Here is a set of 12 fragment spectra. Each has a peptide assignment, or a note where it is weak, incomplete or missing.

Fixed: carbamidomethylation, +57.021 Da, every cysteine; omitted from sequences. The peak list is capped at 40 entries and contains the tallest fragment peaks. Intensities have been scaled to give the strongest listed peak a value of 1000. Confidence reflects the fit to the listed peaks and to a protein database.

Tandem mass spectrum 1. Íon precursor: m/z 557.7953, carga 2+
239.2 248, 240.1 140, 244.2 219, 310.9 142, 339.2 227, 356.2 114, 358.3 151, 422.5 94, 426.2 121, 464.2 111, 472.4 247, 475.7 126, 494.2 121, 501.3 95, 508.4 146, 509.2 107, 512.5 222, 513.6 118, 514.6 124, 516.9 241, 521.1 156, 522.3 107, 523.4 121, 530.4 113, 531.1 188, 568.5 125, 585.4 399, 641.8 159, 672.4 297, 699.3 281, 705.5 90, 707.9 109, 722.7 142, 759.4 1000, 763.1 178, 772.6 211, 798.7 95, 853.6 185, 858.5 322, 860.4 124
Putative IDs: {"QQVSSLNNPK": 0.99}
Assigned peaks: {"239.2": "b2-H2O", "244.2": "y2", "339.2": "b3-NH3", "356.2": "b3", "358.3": "y3", "426.2": "b4-NH3", "472.4": "y4", "530.4": "b5", "585.4": "y5", "672.4": "y6", "759.4": "y7", "858.5": "y8"}

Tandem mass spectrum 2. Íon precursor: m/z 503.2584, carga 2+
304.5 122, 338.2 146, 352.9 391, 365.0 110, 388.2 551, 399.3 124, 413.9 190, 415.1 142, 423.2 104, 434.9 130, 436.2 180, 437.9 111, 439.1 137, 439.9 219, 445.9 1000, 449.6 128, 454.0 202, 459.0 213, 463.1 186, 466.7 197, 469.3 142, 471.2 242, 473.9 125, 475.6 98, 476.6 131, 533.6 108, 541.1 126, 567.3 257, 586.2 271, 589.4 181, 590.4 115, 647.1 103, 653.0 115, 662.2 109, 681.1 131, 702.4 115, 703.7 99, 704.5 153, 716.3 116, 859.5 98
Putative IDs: {"SSFHTSAIR": 0.55, "MASAITQQR": 0.05, "anything else": 0.40}
The fragments do not clearly separate these candidates.
Assigned peaks for the first candidate: {"445.9": "y4", "647.1": "b6"}

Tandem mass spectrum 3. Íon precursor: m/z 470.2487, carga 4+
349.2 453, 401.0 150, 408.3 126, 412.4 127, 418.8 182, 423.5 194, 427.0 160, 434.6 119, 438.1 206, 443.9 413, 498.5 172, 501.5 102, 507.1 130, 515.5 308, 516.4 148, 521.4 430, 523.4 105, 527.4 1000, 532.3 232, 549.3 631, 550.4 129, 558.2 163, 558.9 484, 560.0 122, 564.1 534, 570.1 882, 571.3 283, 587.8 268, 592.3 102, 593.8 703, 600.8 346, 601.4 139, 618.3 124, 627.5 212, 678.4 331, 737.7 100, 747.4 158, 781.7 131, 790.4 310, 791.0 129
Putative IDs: {"VAKPTQHSTLHESISSR": 0.99}
Assigned peaks: {"349.2": "y3", "408.3": "y7^2", "418.8": "y11^3", "515.5": "y9^2", "523.4": "b10-H2O^2", "527.4": "y14^3", "532.3": "b10^2 or y5-NH3", "549.3": "y5", "550.4": "y5 iso1", "558.9": "y10^2", "570.1": "y15^3", "593.8": "y16^3", "600.8": "b11^2", "627.5": "y11^2", "678.4": "y6", "790.4": "y14^2"}

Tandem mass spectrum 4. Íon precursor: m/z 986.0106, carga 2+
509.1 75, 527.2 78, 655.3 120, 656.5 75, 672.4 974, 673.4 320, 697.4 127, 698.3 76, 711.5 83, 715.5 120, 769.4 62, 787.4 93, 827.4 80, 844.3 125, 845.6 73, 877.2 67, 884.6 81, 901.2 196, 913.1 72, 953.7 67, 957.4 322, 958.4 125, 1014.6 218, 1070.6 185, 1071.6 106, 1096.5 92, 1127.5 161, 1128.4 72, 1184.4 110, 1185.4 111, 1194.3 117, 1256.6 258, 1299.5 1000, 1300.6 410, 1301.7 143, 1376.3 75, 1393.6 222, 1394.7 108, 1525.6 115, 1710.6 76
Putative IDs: {"FAVIFHEILNDPENANK": 0.99}
Assigned peaks: {"655.3": "y6-NH3", "672.4": "y6", "673.4": "y6 iso1", "697.4": "b6-H2O or y12^2", "715.5": "b6", "769.4": "y7-H2O", "787.4": "y7", "827.4": "y14^2", "844.3": "b7", "877.2": "y15^2", "901.2": "y8", "957.4": "b8", "958.4": "b8 iso1", "1014.6": "y9", "1070.6": "b9", "1071.6": "b9 iso1", "1127.5": "y10", "1128.4": "y10 iso1", "1184.4": "b10", "1256.6": "y11", "1299.5": "b11", "1300.6": "b11 iso1", "1393.6": "y12", "1394.7": "y12 iso1", "1525.6": "b13", "1710.6": "b15"}

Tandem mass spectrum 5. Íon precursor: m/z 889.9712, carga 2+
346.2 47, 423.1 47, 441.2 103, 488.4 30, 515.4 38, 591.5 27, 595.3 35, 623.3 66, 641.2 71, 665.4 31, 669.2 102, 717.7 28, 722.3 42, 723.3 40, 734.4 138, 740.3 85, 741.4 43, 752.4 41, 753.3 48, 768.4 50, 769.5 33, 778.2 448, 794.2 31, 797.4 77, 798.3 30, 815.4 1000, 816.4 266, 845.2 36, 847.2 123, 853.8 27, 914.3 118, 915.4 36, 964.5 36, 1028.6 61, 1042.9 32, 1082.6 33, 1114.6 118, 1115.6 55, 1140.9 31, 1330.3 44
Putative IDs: {"[Gln->pyro-Glu]-QIPQSQSLVPQEDAKK": 0.90}
Assigned peaks: {"346.2": "y3", "734.4": "b7-H2O", "752.4": "b7", "778.2": "y14^2", "797.4": "y7-H2O", "815.4": "y7", "816.4": "y7 iso1", "847.2": "b8-H2O", "914.3": "y8", "915.4": "y8 iso1", "964.5": "b9", "1114.6": "y10", "1115.6": "y10 iso1"}

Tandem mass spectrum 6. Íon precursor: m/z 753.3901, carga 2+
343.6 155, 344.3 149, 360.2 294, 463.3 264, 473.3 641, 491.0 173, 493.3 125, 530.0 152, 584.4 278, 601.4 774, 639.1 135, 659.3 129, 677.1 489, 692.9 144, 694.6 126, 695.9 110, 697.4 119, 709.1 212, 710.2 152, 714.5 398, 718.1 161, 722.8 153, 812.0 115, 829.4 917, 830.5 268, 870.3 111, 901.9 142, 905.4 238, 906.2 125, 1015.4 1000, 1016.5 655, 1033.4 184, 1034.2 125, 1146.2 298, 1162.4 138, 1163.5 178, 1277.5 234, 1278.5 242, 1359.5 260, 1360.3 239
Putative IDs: {"VEDFWDLQLNVK": 0.99}
Assigned peaks: {"360.2": "y3", "473.3": "y4", "491.0": "b4", "601.4": "y5", "659.3": "b5-H2O", "677.1": "b5", "714.5": "y6", "829.4": "y7", "830.5": "y7 iso1", "905.4": "b7", "906.2": "b7 iso1", "1015.4": "y8", "1016.5": "y8 iso1", "1033.4": "b8", "1034.2": "b8 iso1", "1146.2": "b9", "1162.4": "y9", "1277.5": "y10", "1359.5": "b11", "1360.3": "b11 iso1"}

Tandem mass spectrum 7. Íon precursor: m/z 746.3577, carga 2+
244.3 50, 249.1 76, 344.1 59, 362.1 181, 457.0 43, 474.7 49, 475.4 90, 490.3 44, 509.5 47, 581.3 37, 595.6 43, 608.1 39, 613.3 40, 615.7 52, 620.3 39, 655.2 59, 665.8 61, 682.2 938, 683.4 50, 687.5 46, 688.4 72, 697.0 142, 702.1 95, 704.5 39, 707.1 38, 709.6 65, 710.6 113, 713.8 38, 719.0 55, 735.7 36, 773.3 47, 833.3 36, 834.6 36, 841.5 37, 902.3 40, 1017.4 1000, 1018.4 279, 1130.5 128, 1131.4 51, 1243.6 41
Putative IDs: {"M[Oxidation]TILPSNDNSVER": 0.99}
Assigned peaks: {"249.1": "b2", "344.1": "b3-H2O", "362.1": "b3", "475.4": "b4", "490.3": "y4", "773.3": "b7", "833.3": "y7", "902.3": "y8-H2O", "1017.4": "y9", "1018.4": "y9 iso1", "1130.5": "y10", "1131.4": "y10 iso1", "1243.6": "y11"}

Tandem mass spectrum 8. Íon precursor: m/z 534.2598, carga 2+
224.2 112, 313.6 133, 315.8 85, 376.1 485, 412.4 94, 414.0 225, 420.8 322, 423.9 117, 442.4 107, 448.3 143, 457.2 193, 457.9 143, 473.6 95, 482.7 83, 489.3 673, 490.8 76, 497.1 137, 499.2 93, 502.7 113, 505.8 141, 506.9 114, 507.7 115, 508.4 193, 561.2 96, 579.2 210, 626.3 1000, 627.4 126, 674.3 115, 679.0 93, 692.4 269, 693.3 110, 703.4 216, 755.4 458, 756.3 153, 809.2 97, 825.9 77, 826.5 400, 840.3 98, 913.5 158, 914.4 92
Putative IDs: {"GPSAEHISNR": 0.90}
Assigned peaks: {"224.2": "b3-H2O", "376.1": "y3", "414.0": "y7^2", "442.4": "b5", "457.2": "y8^2", "489.3": "y4", "505.8": "y9^2", "561.2": "b6-H2O", "579.2": "b6", "626.3": "y5", "627.4": "y5 iso1", "674.3": "b7-H2O", "692.4": "b7", "693.3": "b7 iso1", "755.4": "y6", "756.3": "y6 iso1", "826.5": "y7", "913.5": "y8", "914.4": "y8 iso1"}

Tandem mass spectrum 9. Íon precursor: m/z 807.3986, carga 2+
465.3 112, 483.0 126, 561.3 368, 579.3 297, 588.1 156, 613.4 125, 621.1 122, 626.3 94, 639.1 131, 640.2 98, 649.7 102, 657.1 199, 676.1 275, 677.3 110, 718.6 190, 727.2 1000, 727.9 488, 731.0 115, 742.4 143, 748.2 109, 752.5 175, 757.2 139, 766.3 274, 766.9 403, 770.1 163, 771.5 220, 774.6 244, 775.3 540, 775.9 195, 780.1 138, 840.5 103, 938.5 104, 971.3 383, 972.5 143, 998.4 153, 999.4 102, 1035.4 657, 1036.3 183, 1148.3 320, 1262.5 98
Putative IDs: {"HSQILPM[Oxidation]DDSDVIK": 0.90}
Assigned peaks: {"561.3": "y5", "579.3": "b5", "676.1": "y6 or b6", "938.5": "b8 or y8", "1035.4": "y9", "1148.3": "y10"}

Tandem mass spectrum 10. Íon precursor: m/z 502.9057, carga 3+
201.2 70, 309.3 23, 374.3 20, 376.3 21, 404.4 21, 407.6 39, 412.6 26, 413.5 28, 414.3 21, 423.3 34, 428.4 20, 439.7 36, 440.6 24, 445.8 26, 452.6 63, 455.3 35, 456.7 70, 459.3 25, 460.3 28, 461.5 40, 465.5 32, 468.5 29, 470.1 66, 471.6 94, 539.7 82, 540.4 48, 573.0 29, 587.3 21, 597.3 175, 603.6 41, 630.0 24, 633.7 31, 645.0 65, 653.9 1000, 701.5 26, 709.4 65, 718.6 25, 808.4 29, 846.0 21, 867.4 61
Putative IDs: {"AELDSSAESNKEAR": 0.90}
Assigned peaks: {"201.2": "b2", "445.8": "b9^2", "539.7": "y10^2", "597.3": "y11^2", "653.9": "y12^2"}

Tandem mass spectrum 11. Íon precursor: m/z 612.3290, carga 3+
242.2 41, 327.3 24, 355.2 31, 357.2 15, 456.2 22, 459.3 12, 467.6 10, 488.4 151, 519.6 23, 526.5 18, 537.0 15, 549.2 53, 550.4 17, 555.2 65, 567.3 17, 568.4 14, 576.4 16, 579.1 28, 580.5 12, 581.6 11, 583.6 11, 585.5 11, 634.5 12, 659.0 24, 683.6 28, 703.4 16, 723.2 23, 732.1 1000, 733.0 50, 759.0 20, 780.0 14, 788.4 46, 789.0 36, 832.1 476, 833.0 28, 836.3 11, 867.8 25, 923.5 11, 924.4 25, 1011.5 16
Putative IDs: {"TASIPHERPEEQSILK": 0.90}
Assigned peaks: {"456.2": "y11^3", "488.4": "y12^3 or b13^3", "555.2": "y14^3", "683.6": "y11^2", "732.1": "y12^2 or b13^2", "832.1": "y14^2", "867.8": "y15^2"}

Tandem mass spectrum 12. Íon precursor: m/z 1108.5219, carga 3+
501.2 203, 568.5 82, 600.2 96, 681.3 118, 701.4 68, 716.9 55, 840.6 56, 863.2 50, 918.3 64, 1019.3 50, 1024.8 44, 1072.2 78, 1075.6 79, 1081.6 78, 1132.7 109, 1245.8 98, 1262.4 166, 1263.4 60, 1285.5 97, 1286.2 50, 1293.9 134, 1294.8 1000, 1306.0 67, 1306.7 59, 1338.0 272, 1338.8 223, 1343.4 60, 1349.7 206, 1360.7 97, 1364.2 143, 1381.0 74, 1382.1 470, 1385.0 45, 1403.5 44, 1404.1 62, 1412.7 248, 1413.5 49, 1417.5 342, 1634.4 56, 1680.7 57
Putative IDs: {"FGASEASSPYGQSM[Oxidation]LDM[Oxidation]TAPQPTSHIVPTQR": 0.90}
Assigned peaks: {"501.2": "y4", "568.5": "y10^2", "600.2": "y5", "681.3": "y12^2", "840.6": "y15^2", "863.2": "y23^3", "1245.8": "y22^2", "1285.5": "y23-H2O^2 or y23-NH3^2", "1293.9": "y23^2", "1306.0": "b25^2", "1338.0": "y24^2", "1360.7": "y12", "1381.0": "y25^2"}

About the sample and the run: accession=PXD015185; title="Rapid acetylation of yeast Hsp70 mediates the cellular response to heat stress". The sample was taken from Saccharomyces cerevisiae. The sample was digested using trypsin. Fragments were measured at unit resolution, so match them within 0.5 m/z.